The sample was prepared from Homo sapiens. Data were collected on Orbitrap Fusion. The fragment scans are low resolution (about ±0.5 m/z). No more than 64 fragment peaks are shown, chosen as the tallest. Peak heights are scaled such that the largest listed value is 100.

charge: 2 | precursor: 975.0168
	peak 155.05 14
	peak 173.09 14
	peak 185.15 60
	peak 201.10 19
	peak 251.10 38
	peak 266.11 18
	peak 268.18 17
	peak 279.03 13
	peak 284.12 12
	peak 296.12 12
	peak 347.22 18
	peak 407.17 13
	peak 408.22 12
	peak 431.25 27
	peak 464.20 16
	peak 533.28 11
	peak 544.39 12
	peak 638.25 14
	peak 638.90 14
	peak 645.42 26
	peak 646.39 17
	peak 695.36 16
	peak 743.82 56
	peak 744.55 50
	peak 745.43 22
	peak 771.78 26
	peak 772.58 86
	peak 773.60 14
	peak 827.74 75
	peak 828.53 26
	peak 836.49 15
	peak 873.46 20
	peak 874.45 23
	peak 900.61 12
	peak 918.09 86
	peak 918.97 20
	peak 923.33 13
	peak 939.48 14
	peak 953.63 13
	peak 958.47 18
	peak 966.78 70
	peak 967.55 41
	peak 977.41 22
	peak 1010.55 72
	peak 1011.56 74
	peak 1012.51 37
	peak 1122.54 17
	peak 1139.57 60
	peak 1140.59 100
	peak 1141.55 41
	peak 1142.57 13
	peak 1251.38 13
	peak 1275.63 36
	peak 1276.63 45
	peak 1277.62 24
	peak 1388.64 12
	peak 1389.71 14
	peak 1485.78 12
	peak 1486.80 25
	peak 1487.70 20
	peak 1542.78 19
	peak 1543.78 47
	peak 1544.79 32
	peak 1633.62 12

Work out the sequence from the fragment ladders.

Precursor at m/z 975.0168 and 2+, hence neutral mass 1948.019 Da.

y series (read from the C-terminus; start 19.018, water plus a proton):
y? 185.15: +166.13 = a gap, left open
y? 284.12: +98.97 = V
y? 431.25: +147.13 = F
y? 544.39: +113.14 = L/I
y? 645.42: +101.03 = T
y? 744.55: +99.13 = V
y? 873.46: +128.91 = E
y? 1010.55: +137.09 = H
y? 1139.57: +129.02 = E
y? 1275.63: +136.06 = a gap, left open
y? 1485.78: +210.15 = a gap that could be L/I + P
y? 1542.78: +57.00 = G
Between the last y ion and the whole peptide (MH+): 406.25 = a gap, left open

b ions: N-terminus first, starting mass one proton (1.007):
b2 279.03: +278.02 = a gap that could be D + Y, or F + M, or M + M(+15.99)
b3 407.17: +128.14 = K/Q
b4 464.20: +57.03 = G
b? 939.48: +475.28 = a gap, left open

Together the steps give <gap 278.02>(K/Q)G<gap 210.15><gap 136.06>EHEVTLFV<gap 166.13>, with each open stretch written as its mass. Read L as L or I.

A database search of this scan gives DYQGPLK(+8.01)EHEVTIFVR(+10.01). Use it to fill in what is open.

The gap of 278.02 is DY, calculated 278.090.
The gap of 210.15 is PL, calculated 210.137.
The gap of 136.06 is K(+8.01), calculated 136.109.
The gap of 166.13 is R(+10.01), calculated 166.109.
Calculated mass 1948.017 Da; observed 1948.019 Da.

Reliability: 99%
Interpreted peaks: y1 185.15; y2 284.12; y3 431.25; y4 544.39; y5 645.42; y6 744.55; y7 873.46; y8 1010.55; y9 1139.57; y10 1275.63; y12 1485.78; y12(2+) 743.82; y13 1542.78; b2 279.03; b3 407.17; b4 464.20; b8 939.48; y2-18 266.11; y9-17 1122.54; b12-17 1388.64; a2 251.10; a5 533.28; y6 isotope 745.43